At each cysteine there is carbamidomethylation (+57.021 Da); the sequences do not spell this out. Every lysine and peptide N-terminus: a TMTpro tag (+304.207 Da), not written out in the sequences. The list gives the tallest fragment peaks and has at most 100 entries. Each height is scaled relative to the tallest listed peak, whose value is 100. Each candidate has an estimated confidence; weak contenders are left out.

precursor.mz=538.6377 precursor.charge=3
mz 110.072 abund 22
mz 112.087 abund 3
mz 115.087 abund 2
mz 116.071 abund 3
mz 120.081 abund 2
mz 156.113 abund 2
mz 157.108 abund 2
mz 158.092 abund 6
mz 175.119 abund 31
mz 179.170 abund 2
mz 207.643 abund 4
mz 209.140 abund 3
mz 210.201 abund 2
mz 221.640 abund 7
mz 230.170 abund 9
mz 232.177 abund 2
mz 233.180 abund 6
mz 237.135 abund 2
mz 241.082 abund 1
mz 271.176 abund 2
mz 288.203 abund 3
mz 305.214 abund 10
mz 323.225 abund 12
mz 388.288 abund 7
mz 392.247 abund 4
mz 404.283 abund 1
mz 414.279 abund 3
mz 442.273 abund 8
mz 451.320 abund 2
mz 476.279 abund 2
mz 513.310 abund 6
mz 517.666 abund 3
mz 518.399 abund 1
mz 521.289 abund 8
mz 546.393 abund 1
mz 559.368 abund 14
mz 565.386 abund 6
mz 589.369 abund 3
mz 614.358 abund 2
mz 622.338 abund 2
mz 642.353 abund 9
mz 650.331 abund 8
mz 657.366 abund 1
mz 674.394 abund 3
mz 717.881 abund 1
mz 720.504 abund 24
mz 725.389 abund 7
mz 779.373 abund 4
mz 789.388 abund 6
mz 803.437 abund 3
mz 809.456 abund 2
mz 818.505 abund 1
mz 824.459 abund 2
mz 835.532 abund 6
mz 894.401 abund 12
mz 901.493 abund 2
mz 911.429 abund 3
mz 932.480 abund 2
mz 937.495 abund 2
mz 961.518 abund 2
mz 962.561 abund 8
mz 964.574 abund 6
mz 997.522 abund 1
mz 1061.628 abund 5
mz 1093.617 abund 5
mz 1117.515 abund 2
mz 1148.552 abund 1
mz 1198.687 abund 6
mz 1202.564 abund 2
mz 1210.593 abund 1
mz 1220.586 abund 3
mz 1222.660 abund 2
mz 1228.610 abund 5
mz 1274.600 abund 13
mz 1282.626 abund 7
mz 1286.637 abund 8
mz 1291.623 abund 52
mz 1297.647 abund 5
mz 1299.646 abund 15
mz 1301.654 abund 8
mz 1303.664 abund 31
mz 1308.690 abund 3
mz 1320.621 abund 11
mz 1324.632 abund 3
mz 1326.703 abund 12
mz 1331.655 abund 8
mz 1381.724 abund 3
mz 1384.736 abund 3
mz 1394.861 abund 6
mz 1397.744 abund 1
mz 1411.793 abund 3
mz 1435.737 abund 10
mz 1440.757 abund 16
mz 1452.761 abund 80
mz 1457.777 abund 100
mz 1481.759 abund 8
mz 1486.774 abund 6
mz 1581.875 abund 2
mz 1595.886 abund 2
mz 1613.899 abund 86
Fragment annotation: y1 at 175.119, y2 at 288.203, y3 at 720.504, y4 at 835.532, y5 at 964.574, y6 at 1093.617, y7 at 1222.660, b1 at 392.247, b2 at 521.289, b3 at 650.331, b4 at 779.373, b5 at 894.401, b6 at 1326.703, y1-18 at 157.108, y1-17 at 158.092, y2-17 at 271.176, y4-17 at 818.505, b6-18 at 1308.690, a3 at 622.338, precursor at 1613.899, R-17 immonium at 112.087, intact tag at 305.214
Best candidate: SEEEDKLR
How sure: almost certain
Modifications: only the fixed ones | Molecular formula: C56[13C]14H118N14[15N]4O24 | Precursor error: -0.3 ppm | Explained intensity: 28% | Backbone bonds with an ion: 7 of 7 | Protein match: L-lactate dehydrogenase (LOC103059439, A0A9F2R3X9) | Protein positions: 310-317 | Species: Python bivittatus | Stretches of unproven order: none

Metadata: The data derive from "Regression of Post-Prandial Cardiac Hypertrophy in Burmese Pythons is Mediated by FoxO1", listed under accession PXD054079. Sample: Python bivittatus. The study asks how post-prandial cardiac hypertrophy in Burmese pythons regresses during fasting after a meal. Python ventricular tissue from several feeding timepoints (2 pythons per timepoint, 2 preparations per ventricle) was profiled by TMT-based proteomics alongside transcriptomics, and FoxO1 function was tested in cultured cardiomyocytes treated with post-fed python plasma. Protein digestion was performed with trypsin. MS instrument: Q Exactive HF-X. The peak lists were processed by MaxQuant, which moves fragments of known charge to their 1+ m/z.